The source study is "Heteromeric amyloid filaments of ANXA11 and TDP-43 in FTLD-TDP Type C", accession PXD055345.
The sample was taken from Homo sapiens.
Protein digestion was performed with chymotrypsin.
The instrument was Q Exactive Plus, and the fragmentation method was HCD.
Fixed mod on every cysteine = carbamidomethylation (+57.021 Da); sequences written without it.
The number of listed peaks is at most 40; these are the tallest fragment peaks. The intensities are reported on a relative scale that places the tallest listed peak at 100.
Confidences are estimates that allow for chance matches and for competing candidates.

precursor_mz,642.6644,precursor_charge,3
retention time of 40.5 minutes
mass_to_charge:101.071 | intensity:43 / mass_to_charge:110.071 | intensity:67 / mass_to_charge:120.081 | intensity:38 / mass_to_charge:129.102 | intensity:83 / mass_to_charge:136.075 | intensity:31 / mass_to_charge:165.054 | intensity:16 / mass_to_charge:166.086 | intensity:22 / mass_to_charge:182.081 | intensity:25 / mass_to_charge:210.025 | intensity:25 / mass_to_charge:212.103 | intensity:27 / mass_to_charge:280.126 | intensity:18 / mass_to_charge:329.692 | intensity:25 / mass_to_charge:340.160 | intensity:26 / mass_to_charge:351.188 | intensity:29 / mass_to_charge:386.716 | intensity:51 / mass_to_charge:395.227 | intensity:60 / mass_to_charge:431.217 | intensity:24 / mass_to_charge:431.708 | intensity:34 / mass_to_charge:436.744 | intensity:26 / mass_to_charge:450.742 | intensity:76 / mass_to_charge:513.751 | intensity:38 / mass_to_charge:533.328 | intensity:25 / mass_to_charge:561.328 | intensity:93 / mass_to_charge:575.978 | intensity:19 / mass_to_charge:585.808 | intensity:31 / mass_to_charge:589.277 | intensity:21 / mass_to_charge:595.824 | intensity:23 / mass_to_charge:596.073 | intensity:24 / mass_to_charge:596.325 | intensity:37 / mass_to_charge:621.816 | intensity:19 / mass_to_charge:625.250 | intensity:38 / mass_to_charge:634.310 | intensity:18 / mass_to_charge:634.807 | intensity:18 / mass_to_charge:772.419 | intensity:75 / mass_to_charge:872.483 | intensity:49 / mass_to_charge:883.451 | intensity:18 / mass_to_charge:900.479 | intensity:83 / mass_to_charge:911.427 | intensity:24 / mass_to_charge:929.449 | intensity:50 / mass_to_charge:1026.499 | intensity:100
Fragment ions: 166.09 -> y1, 280.13 -> y2, 589.28 -> y5, 929.45 -> y9, 1026.50 -> y10, 513.75 -> y10^2, 634.81 -> y12^2, 351.19 -> b3, 561.33 -> b5, 329.69 -> b6^2, 772.42 -> b7, 386.72 -> b7^2, 900.48 -> b8, 450.74 -> b8^2, 911.43 -> y9-H2O, 431.22 -> b4-NH3, 883.45 -> b8-NH3, 533.33 -> a5, 872.48 -> a8, 212.10 -> int. PN, 340.16 -> int. PNQ, 101.07 -> imm(Q), 110.07 -> imm(H), 120.08 -> imm(F)
Potential peptides: {"GHRPIPNQPPTAAHTANF": "near certain, 99%"}
Elemental formula: C85H128N28O24
Calculated mass: 1924.9656 Da
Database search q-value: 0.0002
Organism: Homo sapiens
Residues whose order the peaks leave open: G1-R3, P4-I5, P10-A13, H14-A16